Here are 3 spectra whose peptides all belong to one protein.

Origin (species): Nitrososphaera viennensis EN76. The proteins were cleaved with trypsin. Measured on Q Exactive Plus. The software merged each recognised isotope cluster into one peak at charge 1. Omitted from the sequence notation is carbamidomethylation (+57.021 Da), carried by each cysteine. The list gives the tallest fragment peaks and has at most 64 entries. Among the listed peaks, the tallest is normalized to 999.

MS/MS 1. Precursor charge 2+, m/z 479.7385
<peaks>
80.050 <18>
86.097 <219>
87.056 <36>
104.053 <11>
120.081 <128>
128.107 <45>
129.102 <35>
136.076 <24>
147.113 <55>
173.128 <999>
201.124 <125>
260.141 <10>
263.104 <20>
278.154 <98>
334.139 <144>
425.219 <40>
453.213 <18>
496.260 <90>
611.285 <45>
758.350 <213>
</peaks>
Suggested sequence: SIFDAFMK - near certain
Marked peaks: 147.113 y1 +K, 278.154 y2 +M, 425.219 y3 +F, 496.260 y4 +A, 611.285 y5 +D, 758.350 y6 +F, 201.124 b2 +SI, 129.102 y1-H2O, 260.141 y2-H2O, 173.128 a2, 263.104 int. FD, 334.139 int. FDA, 86.097 Imm-L/I, 104.053 Imm-M, 120.081 Imm-F

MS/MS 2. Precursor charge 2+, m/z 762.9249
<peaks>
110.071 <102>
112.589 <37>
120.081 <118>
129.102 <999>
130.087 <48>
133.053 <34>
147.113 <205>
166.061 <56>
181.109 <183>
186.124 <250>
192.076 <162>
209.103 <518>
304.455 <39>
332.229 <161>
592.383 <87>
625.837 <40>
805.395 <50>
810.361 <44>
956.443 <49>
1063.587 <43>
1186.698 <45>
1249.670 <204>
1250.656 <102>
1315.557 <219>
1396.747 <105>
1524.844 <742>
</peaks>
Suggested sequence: KFGEETLQFIGKK - near certain
Marked peaks: 147.113 y1 +K, 332.229 y3 +GK, 592.383 y5 +FI, 1249.670 y11, 1396.747 y12 +F, 805.395 b7, 1250.656 b11, 625.837 b11(2+), 129.102 y1-H2O, 130.087 y1-NH3, 1524.844 precursor, 120.081 Imm-F

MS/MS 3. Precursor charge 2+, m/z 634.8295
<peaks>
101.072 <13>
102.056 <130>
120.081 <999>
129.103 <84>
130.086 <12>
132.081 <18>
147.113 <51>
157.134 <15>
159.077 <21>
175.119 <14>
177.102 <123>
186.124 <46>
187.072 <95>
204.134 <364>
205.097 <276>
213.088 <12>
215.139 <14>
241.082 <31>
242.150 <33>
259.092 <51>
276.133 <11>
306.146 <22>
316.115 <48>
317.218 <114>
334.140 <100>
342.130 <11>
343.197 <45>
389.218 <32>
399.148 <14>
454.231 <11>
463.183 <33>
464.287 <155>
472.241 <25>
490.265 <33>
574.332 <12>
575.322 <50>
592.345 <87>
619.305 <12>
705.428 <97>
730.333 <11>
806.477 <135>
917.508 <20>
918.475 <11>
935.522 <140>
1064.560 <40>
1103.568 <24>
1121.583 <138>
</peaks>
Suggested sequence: FGEETLQFIGK - near certain
Marked peaks: 147.113 y1 +K, 204.134 y2 +G, 317.218 y3 +I, 464.287 y4 +F, 592.345 y5 +Q, 705.428 y6 +L, 806.477 y7 +T, 935.522 y8 +E, 1064.560 y9 +E, 1121.583 y10 +G, 205.097 b2 +FG, 334.140 b3 +E, 463.183 b4 +E, 129.103 y1-H2O, 130.086 y1-NH3, 186.124 y2-H2O, 575.322 y5-NH3, 917.508 y8-H2O, 1103.568 y10-H2O, 177.102 a2, 306.146 a3, 159.077 int. GE-CO, 187.072 int. GE, 215.139 int. TL, 241.082 int. EE-H2O, 242.150 int. LQ, 259.092 int. EE, 276.133 int. QF, 316.115 int. GEE, 343.197 int. TLQ, 389.218 int. LQF, 472.241 int. ETLQ, 490.265 int. TLQF, 101.072 Imm-Q, 102.056 Imm-E, 120.081 Imm-F

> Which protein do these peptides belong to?
Putative Sm-like ribonucleoprotein, core (Modular protein) (NVIE_022540, A0A060HMY4).

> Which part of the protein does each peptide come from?
KFGEETLQFIGKK (72-84), FGEETLQFIGK (73-83), SIFDAFMK (190-197).

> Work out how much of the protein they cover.
The protein has 205 residues and they cover 21 of them (10%).